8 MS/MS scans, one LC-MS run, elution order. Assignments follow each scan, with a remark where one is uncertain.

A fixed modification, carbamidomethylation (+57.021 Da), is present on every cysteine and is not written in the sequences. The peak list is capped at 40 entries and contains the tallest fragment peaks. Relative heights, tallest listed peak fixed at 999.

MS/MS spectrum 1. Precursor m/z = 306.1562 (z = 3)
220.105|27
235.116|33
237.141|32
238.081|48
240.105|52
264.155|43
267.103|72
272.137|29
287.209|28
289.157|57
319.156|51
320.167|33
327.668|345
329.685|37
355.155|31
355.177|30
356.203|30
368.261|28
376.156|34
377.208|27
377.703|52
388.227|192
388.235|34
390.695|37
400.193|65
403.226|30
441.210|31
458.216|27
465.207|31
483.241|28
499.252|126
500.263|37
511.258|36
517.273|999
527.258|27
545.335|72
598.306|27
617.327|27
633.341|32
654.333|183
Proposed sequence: YVHEVNR, firm, 99%
Share of listed intensity explained: 62%
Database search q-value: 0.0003
Peak identities: y2-NH3 = 272.137 | y2 = 289.157 | y5-NH3 2+ = 319.156 | y5 2+ = 327.668 | y6 2+ = 377.208 | y3 = 388.227 | b3 = 400.193 | y4 = 517.273 | y5 = 654.333

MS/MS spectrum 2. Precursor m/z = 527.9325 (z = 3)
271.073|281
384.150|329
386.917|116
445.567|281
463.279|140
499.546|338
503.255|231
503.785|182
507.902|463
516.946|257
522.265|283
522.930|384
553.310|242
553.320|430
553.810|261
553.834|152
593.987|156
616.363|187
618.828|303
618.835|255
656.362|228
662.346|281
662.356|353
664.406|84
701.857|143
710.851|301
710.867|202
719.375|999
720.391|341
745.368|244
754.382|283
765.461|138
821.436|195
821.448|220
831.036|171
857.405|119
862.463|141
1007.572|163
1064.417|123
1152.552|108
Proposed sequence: GSNSMVGKFDDAIIK, good, 90%
Share of listed intensity explained: 34%
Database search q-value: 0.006
Peak identities: y9 2+ = 503.785 | precursor-NH3 3+ = 522.265 | y10 2+ = 553.320 | y11 2+ = 618.835 | y6-H2O = 656.362 | y12 2+ = 662.356 | y13-NH3 2+ = 710.867 | y13 2+ = 719.375 | y14-NH3 2+ = 754.382 | y7 = 821.436

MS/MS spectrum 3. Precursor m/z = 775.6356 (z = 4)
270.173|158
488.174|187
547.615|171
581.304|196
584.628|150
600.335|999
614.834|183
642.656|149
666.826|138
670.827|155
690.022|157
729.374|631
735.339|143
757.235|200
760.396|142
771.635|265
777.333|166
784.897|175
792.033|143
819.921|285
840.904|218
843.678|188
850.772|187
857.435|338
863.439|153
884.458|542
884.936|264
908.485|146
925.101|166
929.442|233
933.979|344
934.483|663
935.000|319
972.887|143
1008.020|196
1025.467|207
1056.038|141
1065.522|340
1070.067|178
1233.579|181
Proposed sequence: GKLPTQDRETVDLNAEVFDNQEPAGEVK, tentative, 60%
Peak identities: y6 = 600.335 | y12 2+ = 666.826 | y7 = 729.374 | b15 2+ = 819.921 | y8 = 857.435 | b16 2+ = 884.458 | y17-NH3 2+ = 929.442 | b17 2+ = 933.979 | b17 2+ isotope = 934.483 | b19-H2O 2+ = 1056.038 | y11 = 1233.579

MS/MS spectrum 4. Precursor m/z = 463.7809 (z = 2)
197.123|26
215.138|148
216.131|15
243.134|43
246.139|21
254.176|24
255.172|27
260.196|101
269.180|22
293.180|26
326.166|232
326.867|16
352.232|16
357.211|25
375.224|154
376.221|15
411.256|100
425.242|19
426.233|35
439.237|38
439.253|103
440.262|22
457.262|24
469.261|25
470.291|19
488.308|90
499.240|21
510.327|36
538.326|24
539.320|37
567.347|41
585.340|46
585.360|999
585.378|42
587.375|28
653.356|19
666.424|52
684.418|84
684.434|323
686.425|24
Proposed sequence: EIVPLDLK, firm, 99%
Share of listed intensity explained: 68%
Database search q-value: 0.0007
Peak identities: a2 = 215.138 | b2 = 243.134 | y2 = 260.196 | y5 2+ = 293.180 | y3-H2O = 357.211 | y3 = 375.224 | internal VPLD = 425.242 | b4 = 439.253 | y4-H2O = 470.291 | y4 = 488.308 | y5-H2O = 567.347 | y5 = 585.360 | y6-H2O = 666.424 | y6 = 684.434

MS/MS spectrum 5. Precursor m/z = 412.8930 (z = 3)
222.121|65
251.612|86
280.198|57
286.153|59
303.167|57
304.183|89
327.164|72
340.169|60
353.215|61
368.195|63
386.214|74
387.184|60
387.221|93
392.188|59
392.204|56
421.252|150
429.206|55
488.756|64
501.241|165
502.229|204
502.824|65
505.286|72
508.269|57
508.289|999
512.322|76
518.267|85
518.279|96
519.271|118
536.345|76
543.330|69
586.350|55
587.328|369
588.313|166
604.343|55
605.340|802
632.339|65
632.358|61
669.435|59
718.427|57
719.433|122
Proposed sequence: QKFDLPSFVR, good, 90%
Share of listed intensity explained: 60%
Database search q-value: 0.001
Peak identities: b3-H2O = 386.214 | y3 = 421.252 | b4-H2O = 501.241 | b4-NH3 = 502.229 | y4 = 508.289 | y5-H2O = 587.328 | y5-NH3 = 588.313 | a5 = 604.343 | y5 = 605.340 | b5 = 632.339 | y6 = 718.427

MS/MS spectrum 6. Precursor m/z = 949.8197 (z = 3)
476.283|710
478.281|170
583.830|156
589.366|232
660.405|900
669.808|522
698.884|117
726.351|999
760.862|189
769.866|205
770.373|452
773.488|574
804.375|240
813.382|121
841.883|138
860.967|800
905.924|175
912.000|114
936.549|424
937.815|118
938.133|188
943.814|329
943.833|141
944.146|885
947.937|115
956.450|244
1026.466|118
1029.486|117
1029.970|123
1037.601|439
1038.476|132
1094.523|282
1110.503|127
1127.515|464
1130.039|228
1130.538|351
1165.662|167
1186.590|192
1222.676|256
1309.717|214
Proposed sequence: QAILHCSESTPNISSGQTYIAISTIR, firm, 99%
Share of listed intensity explained: 84%
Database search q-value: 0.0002
Peak identities: y4 = 476.283 | y5 = 589.366 | y6 = 660.405 | b12 2+ = 669.808 | b13 2+ = 726.351 | b14-H2O 2+ = 760.862 | b14 2+ = 769.866 | y7 = 773.488 | b15-H2O 2+ = 804.375 | b15 2+ = 813.382 | b16 2+ = 841.883 | y16 2+ = 860.967 | b17 2+ = 905.924 | y8 = 936.549 | precursor-H2O 3+ = 943.814 | precursor-NH3 3+ = 944.146 | b18-NH3 2+ = 947.937 | b18 2+ = 956.450 | b9 = 1026.466 | y9 = 1037.601 | b20 2+ = 1094.523 | b10 = 1127.515 | b21 2+ = 1130.039 | b21 2+ isotope = 1130.538 | y10 = 1165.662 | b22 2+ = 1186.590 | y11 = 1222.676 | y12 = 1309.717

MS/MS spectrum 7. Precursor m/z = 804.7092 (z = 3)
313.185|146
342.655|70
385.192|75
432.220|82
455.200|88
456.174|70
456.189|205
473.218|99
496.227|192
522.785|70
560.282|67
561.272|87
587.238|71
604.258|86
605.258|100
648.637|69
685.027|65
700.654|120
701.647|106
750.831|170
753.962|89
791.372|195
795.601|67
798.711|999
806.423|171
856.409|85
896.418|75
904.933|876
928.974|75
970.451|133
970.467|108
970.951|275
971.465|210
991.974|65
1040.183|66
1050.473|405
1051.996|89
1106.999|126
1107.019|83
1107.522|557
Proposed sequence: QAICMPIVCFDSAKPEDFQR, good, 90%
Share of listed intensity explained: 58%
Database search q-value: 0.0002
Peak identities: b3 = 313.185 | b4-H2O = 455.200 | b4-NH3 = 456.189 | b4 = 473.218 | b5-NH3 = 587.238 | b5 = 604.258 | y17 3+ = 700.654 | y6 = 791.372 | precursor-H2O 3+ = 798.711 | y14 2+ = 856.409 | y15-NH3 2+ = 896.418 | y15 2+ = 904.933 | y16 2+ = 970.451 | y16 2+ isotope = 970.951 | y17 2+ = 1050.473 | y18 2+ = 1107.019

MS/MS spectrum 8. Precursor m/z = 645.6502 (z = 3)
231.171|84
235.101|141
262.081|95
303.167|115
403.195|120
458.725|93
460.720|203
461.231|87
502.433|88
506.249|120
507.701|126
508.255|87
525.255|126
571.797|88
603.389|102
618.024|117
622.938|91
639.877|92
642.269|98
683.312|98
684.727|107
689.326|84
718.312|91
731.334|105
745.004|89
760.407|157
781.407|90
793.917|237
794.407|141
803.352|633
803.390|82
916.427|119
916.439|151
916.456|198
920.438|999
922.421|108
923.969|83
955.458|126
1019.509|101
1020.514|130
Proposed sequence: AYDPEINLVCEELIEK, good, 90%
Share of listed intensity explained: 39%
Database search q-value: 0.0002
Peak identities: y7 2+ = 460.720 | b6 = 689.326 | y6 = 760.407 | b7 = 803.352 | b8 = 916.439 | y7 = 920.438 | y8 = 1019.509

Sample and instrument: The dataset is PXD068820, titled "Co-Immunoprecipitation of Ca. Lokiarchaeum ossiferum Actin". Sample species: Candidatus Lokiarchaeum ossiferum. Sample conditions: material: formaldehyde-crosslinked cell lysate; treatment: anti-Lokiactin antibody pull-down; extract: immunoprecipitation, on-bead digest. The protein sample was treated with trypsin for digestion. The instrument was timsTOF HT.